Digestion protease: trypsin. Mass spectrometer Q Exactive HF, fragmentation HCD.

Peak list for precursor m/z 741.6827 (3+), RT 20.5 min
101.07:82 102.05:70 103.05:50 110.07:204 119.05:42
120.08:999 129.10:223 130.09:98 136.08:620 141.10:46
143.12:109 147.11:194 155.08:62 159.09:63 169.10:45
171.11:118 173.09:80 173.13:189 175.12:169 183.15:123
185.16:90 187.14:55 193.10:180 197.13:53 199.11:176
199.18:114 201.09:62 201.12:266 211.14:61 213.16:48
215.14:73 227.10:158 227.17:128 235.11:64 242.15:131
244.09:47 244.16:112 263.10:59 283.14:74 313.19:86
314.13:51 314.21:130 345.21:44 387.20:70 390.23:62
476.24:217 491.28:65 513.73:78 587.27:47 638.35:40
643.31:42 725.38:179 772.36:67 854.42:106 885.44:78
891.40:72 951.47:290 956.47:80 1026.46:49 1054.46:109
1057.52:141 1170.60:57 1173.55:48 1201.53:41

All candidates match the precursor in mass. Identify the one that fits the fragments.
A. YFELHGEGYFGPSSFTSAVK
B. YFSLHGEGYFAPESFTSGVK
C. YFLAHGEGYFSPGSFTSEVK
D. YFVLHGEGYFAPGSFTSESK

Answer B: YFSLHGEGYFAPESFTSGVK. The number of matched b and y ions is 1 for A, 11 for B, 4 for C and 1 for D.

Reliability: confident
Identified fragments:
ion	m/z
immonium E	102.05
immonium H	110.07
immonium F	120.08
y1-H2O	129.10
y1-NH3	130.09
immonium Y	136.08
AP-CO internal	141.10
y1	147.11
AP internal	169.10
SL-CO internal	173.13
PE-CO internal	199.11
SL internal	201.12
PE internal	227.10
FS internal	235.11
GEG internal	244.09
a2	283.14
PES internal	314.13
y4	390.23
y9++	476.24
y5	491.28
y6	638.35
y7	725.38
y8	854.42
b8	891.40
y9	951.47
a9	1026.46
b9	1054.46
b10	1201.53